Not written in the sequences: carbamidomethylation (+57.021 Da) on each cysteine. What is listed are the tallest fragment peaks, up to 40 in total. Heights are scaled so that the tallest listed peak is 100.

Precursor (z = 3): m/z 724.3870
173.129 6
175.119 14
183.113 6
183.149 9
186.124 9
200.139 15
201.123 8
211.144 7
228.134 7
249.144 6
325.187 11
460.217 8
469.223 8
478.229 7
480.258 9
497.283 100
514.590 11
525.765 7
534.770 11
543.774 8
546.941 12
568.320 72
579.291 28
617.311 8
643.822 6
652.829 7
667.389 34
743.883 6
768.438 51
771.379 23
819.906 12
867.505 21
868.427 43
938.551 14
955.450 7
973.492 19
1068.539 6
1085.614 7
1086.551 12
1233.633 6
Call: EAAGKSSGPTSLFAVTVAPPGAR (probable)
Modified residues: none
Monoisotopic mass: 2170.1382 Da
Precursor error: +0.4 ppm
Matched intensity: 66%
Cleavages seen: 8 of 22
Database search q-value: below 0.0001
Protein: Heterogeneous nuclear ribonucleoprotein U (HNRNPU, Q00839)
Stretches of unproven order: E1-L12, P19-A22
Matched peaks: 173.13 [internal SL-CO], 175.12 [y1], 183.11 [internal SL-H2O], 186.12 [internal GK], 201.12 [internal SL], 249.14 [y5^2], 478.23 [b11-H2O^2], 480.26 [y5-NH3], 497.28 [y5], 534.77 [b12-H2O^2], 543.77 [b12^2], 568.32 [y6], 617.31 [b13^2], 643.82 [b14-H2O^2], 652.83 [b14^2], 667.39 [y7], 743.88 [b16-H2O^2], 768.44 [y8], 867.51 [y9], 938.55 [y10], 955.45 [b11-H2O], 1068.54 [b12-H2O], 1085.61 [y11], 1086.55 [b12]

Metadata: The sample analysed here came from Homo sapiens. Digestion of the proteins employed trypsin.